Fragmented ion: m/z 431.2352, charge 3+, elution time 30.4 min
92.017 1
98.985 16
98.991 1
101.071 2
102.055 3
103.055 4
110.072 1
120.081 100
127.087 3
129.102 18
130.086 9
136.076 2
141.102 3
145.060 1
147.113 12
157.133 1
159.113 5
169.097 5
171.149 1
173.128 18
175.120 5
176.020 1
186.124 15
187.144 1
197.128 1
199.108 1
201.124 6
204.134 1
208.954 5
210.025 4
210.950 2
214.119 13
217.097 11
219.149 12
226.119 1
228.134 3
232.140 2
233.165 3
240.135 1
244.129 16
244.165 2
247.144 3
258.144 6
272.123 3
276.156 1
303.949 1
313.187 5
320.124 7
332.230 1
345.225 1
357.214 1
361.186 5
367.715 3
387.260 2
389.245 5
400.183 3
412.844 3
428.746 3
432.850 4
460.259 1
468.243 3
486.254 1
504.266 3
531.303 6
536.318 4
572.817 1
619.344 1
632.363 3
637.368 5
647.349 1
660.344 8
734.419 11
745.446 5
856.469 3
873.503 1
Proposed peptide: (cam)-FDVQLKDLEK, 0.55; else FD(cam)VQLKDLEK, 0.30
Too few site-determining ions to place the modification firmly.
Neutral mass: 1290.684 Da
Identified fragments (best match):
147.113,y1
276.156,y2
389.245,y3
504.266,y4
632.363,y5
745.446,y6
873.503,y7
320.124,b2
660.344,b5
129.102,y1-H2O
130.086,y1-NH3
258.144,y2-H2O
486.254,y4-H2O
856.469,y7-NH3
428.746,y7-NH3 2+
357.214,internal LKD
101.071,immonium Q
102.055,immonium E
120.081,immonium F

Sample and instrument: The sample is from Homo sapiens. Recorded for this sample: strain: HEK293T; material: cells; treatment: paclitaxel (mitotic arrest); time: mitosis; medium: DMEM with 10% fetal bovine serum; extract: anti-FLAG immunoprecipitation, in-gel digest. Digested with trypsin. The fragmentation method was HCD, and the measurements were made on Q Exactive HF.